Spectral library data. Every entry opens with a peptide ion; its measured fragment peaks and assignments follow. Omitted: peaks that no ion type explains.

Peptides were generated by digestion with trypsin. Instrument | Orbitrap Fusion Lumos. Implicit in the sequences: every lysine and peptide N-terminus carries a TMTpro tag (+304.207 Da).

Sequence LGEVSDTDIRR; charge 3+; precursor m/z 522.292
175.119 45 <y1>
222.655 98 <y3++>
280.168 5 <y4++>
305.214 9 <tag ion>
314.193 7 <y2-NH3>
330.692 82 <y5++>
388.205 7 <y6++>
390.304 9 <a1>
418.298 22 <b1>
427.276 25 <y3-NH3>
431.721 11 <y7++>
444.303 31 <y3>
475.319 28 <b2>
481.255 26 <y8++>
486.263 5 <TDIR internal>
516.289 14 <parent-H2O+++>
542.302 14 <y4-NH3>
574.286 16 <y10++>
576.366 15 <a3>
604.361 100 <b3>
643.351 20 <y5-NH3>
660.378 22 <y5>
703.432 17 <b4>
758.374 11 <y6-NH3>
844.426 6 <y7-H2O>
845.409 31 <y7-NH3>
862.438 13 <y7>
905.488 22 <b6>
944.480 13 <y8-NH3>
961.499 6 <y8>
1121.559 12 <b8>
1129.558 5 <y10-H2O>
1130.544 23 <y10-NH3>
1147.571 10 <y10>
Probability correct: 0.99

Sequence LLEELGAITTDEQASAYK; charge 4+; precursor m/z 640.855
136.076 11 <imm Y>
307.695 10 <y2++>
318.130 6 <TTD internal>
343.197 6 <GAIT internal>
373.136 10 <DEQ internal>
418.298 27 <b1>
447.172 7 <TTDE internal>
451.319 76 <y1>
531.382 33 <b2>
614.383 75 <y2>
660.424 47 <b3>
685.418 30 <y3>
754.443 4 <y4-H2O>
761.472 5 <a4>
771.455 10 <b4-H2O>
772.453 28 <y4>
789.466 100 <b4>
843.488 18 <y5>
902.551 13 <b5>
959.574 22 <b6>
971.550 5 <y6>
1030.608 36 <b7>
1143.695 6 <b8>
Probability correct: 0.99

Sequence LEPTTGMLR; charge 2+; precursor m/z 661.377
175.119 33 <y1>
271.176 13 <y2-NH3>
288.202 8 <y2>
305.214 14 <tag ion>
390.303 15 <a1>
418.297 35 <b1>
476.262 8 <y4>
488.215 7 <PTTGM internal>
547.342 54 <b2>
577.310 9 <y5>
652.369 12 <parent-H2O++>
745.437 7 <b4>
757.399 5 <y7-H2O>
758.384 20 <y7-NH3>
775.412 100 <y7>
846.485 5 <b5>
885.496 5 <b6-H2O>
886.437 5 <y8-H2O>
903.509 26 <b6>
904.450 24 <y8>
1034.550 18 <b7>
Probability correct: 0.99

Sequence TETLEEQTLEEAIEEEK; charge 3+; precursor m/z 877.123
215.139 12 <TL internal>
240.098 9 <EQ-H2O internal>
241.081 10 <EE-H2O internal>
243.134 21 <LE internal>
258.108 13 <EQ internal>
259.092 26 <EE internal>
305.215 18 <tag ion>
330.128 11 <EEA internal>
344.181 13 <ETL internal>
372.176 13 <LEE internal>
406.261 6 <b1>
443.213 6 <LEEA internal>
451.320 100 <y1>
473.223 7 <ETLE internal>
535.305 18 <b2>
562.350 8 <y2-H2O>
580.362 69 <y2>
636.352 34 <b3>
709.405 65 <y3>
749.438 77 <b4>
820.429 16 <y4-H2O>
838.446 83 <y4>
951.530 33 <y5>
1007.521 67 <b6>
1022.571 20 <y6>
1135.578 43 <b7>
1151.613 9 <y7>
1218.618 22 <b8-H2O>
1236.624 25 <b8>
1280.652 9 <y8>
1331.700 7 <b9-H2O>
1349.707 8 <b9>
1478.761 6 <b10>
Probability correct: 0.99

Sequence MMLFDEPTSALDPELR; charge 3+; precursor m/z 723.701
120.080 14 <imm F>
171.112 5 <PT-CO internal>
175.118 5 <y1>
181.097 3 <PT-H2O internal>
199.107 5 <PT internal>
227.101 3 <EP internal>
245.076 6 <DE internal>
263.102 9 <FD internal>
268.129 6 <PTS-H2O internal>
271.175 1 <y2-NH3>
286.139 2 <PTS internal>
288.202 15 <y2>
305.214 1 <tag ion>
340.186 2 <PEL internal>
342.128 1 <DEP internal>
357.176 2 <PTSA internal>
376.186 2 <LFD internal>
387.186 1 <SALD internal>
392.145 2 <FDE internal>
408.259 3 <a1>
436.254 19 <b1>
496.286 1 <y4-H2O>
497.270 7 <y4-NH3>
514.297 100 <y4>
539.300 3 <a2>
549.792 3 <y10++>
567.294 41 <b2>
585.286 3 <PTSALD internal>
612.299 1 <y5-NH3>
629.323 10 <y5>
652.382 6 <a3>
680.378 49 <b3>
742.407 14 <y6>
799.449 3 <a4>
813.444 12 <y7>
827.446 13 <b4>
882.467 1 <y8-H2O>
900.475 21 <y8>
942.472 33 <b5>
983.516 2 <y9-H2O>
1001.523 13 <y9>
1043.518 5 <a6>
1071.515 28 <b6>
1080.564 3 <y10-H2O>
1098.575 19 <y10>
1209.605 1 <y11-H2O>
1227.615 1 <y11>
Probability correct: 0.99